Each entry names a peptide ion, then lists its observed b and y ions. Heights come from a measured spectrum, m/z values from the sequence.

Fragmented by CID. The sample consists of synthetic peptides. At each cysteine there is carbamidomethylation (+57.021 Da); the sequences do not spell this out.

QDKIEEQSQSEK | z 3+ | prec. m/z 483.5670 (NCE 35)
289.643 15 y5++
353.672 15 y6++
363.187 54 y3+
372.188 8 b3+
418.193 15 y7++
436.211 23 b7++
491.246 15 y4+
578.278 100 y5+
603.304 15 y10++
651.794 15 b11++
660.818 15 y11++
706.337 31 y6+
743.357 15 b6+

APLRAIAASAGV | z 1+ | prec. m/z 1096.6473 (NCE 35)
404.214 6 y5+
438.282 39 b4+
475.251 11 y6+
509.319 17 b5+
622.404 17 b6+
693.441 28 b7+
764.478 33 b8+
815.473 61 y9+
851.510 22 b9+
922.547 33 b10+
928.557 89 y10+
979.568 100 b11+
1025.610 11 y11+

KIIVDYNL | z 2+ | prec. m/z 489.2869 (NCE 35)
227.673 2 b4++
242.186 7 b2+
246.145 27 y2+
355.270 57 b3+
366.718 2 b6++
409.208 30 y3+
423.740 25 b7++
454.339 100 b4+
524.235 60 y4+
569.366 45 b5+
623.304 46 y5+
732.429 48 b6+
736.388 10 y6+
846.472 81 b7+
849.472 3 y7+

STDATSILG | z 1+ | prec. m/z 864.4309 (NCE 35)
375.151 1 b4+
389.239 3 y4+
476.199 6 b5+
490.287 3 y5+
561.324 1 y6+
563.231 6 b6+
676.351 76 y7+
789.399 100 b8+

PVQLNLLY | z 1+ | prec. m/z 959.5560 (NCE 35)
325.187 17 b3+
438.271 13 b4+
552.314 15 b5+
635.376 1 y5+
665.398 65 b6+
763.435 5 y6+
778.482 100 b7+

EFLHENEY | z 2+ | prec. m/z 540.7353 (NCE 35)
182.081 100 y1+
277.118 4 b2+
311.124 13 y2+
390.202 2 b3+
402.680 2 y6++
425.167 6 y3+
450.198 43 b7++
476.214 4 y7++
527.261 6 b4+
554.209 4 y4+
656.304 8 b5+
691.268 11 y5+
770.347 19 b6+
804.352 13 y6+
899.389 96 b7+

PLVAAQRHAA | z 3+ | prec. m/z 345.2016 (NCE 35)
161.092 2 y2+
211.144 11 b2+
291.659 9 y5++
298.151 3 y3+
310.213 4 b3+
327.178 26 y6++
362.696 26 y7++
368.727 1 b7++
381.250 2 b4+
412.230 100 y8++
437.256 31 b8++
452.287 2 b5+
454.252 2 y4+
468.772 46 y9++
472.775 3 b9++
582.311 2 y5+
653.348 1 y6+

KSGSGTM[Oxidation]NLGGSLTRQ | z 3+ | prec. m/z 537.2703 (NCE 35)
259.158 2 y4++
302.674 2 y5++
303.178 10 y2+
331.185 5 y6++
359.696 6 y7++
360.188 2 b4+
390.171 10 b8++
404.225 43 y3+
416.238 5 y8++
417.209 3 b5+
446.713 62 b9++
473.259 6 y9++
475.224 25 b10++
503.735 11 b11++
517.309 24 y4+
518.257 11 b6+
546.777 6 y10++
597.301 2 y11++
603.793 20 b13++
604.341 34 y5+
625.812 1 y12++
654.317 14 b14++
661.363 27 y6+
665.292 3 b7+
718.384 96 y7+
732.367 100 b15++
741.354 2 y15++
779.335 10 b8+
831.468 2 y8+
892.419 8 b9+
945.511 1 y9+
949.441 4 b10+
1006.462 1 b11+

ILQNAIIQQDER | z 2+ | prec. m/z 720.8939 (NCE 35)
227.175 2 b2+
304.162 13 y2+
355.234 6 b3+
419.188 13 y3+
469.277 5 b4+
540.314 26 b5+
547.247 29 y4+
607.810 43 y10++
653.398 37 b6+
664.352 8 y11++
675.306 79 y5+
766.482 28 b7+
788.390 100 y6+
894.541 15 b8+
901.474 64 y7+
972.511 16 y8+
1022.599 10 b9+
1086.554 28 y9+
1137.626 9 b10+
1214.612 7 y10+
1266.669 5 b11+

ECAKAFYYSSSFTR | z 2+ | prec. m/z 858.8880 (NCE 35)
276.167 1 y2+
290.081 3 b2+
361.118 9 b3+
423.235 3 y3+
424.201 2 y7++
435.694 1 b7++
489.213 6 b4+
505.733 1 y8++
510.267 16 y4+
517.226 2 b8++
560.250 14 b5+
579.267 2 y9++
597.299 16 y5+
614.785 3 y10++
647.774 2 b11++
678.833 27 y11++
684.331 43 y6+
707.318 16 b6+
714.351 21 y12++
794.367 30 y13++
847.394 59 y7+
870.381 5 b7+
1010.458 71 y8+
1033.445 8 b8+
1120.477 5 b9+
1157.526 100 y9+
1207.509 3 b10+
1228.563 95 y10+
1294.541 2 b11+
1356.658 9 y11+
1427.695 6 y12+
1441.609 2 b12+
1542.657 2 b13+

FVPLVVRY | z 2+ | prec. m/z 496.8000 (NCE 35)
182.081 4 y1+
247.144 13 b2+
373.732 100 y6++
406.263 6 b7++
423.266 4 y7++
437.251 3 y3+
536.319 2 y4+
556.349 2 b5+
746.456 36 y6+
811.519 8 b7+

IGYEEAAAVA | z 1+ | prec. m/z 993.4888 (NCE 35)
592.261 1 b5+
663.298 3 b6+
734.336 8 b7+
805.373 33 b8+
904.441 100 b9+

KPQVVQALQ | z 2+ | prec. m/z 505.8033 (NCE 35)
147.076 13 y1+
226.155 2 b2+
260.160 10 y2+
331.198 5 y3+
354.214 2 b3+
376.227 8 b7++
432.769 17 b8++
453.282 8 b4+
459.256 11 y4+
552.350 14 b5+
558.325 6 y5+
657.393 1 y6+
680.409 11 b6+
751.446 21 b7+
785.452 3 y7+
864.530 100 b8+

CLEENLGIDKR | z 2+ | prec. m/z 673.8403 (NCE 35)
274.122 13 b2+
294.677 6 y5++
303.214 100 y2+
351.219 4 y6++
403.165 27 b3+
418.241 25 y3+
472.762 10 y8++
531.325 10 y4+
532.207 12 b4+
537.283 17 y9++
586.784 10 b10++
588.346 60 y5+
593.825 13 y10++
646.250 27 b5+
701.430 21 y6+
759.334 13 b6+
815.473 27 y7+
816.356 17 b7+
929.440 6 b8+
944.516 38 y8+
1044.467 38 b9+
1073.559 37 y9+
1172.562 15 b10+